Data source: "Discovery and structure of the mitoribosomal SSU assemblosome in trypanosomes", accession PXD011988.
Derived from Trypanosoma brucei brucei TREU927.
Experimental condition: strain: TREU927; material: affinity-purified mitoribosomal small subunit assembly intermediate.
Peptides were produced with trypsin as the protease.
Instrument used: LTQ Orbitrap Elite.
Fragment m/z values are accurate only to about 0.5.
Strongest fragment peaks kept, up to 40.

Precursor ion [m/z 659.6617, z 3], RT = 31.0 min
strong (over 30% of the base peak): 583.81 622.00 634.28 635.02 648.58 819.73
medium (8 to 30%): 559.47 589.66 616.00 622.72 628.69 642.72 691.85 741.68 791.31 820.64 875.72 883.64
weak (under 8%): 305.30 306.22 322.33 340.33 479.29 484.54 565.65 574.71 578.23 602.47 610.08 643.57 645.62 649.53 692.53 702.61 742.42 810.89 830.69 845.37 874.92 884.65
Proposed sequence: NPQGVVDHYHQELVWR
How sure: high, 99%
Modified residues: none
Formula: C89H129N27O25
Error: -1.0 ppm
Matched intensity: 43%
Organism: Trypanosoma brucei
Residues the ladder does not order: H8-R16
Matched peaks:
340.33,b3
479.29,b5-NH3
578.23,b6-NH3
589.66,y14+++
622.00,y15+++
634.28,y9++
691.85,y10++
741.68,y11++
791.31,y12++
819.73,y13++
883.64,y14++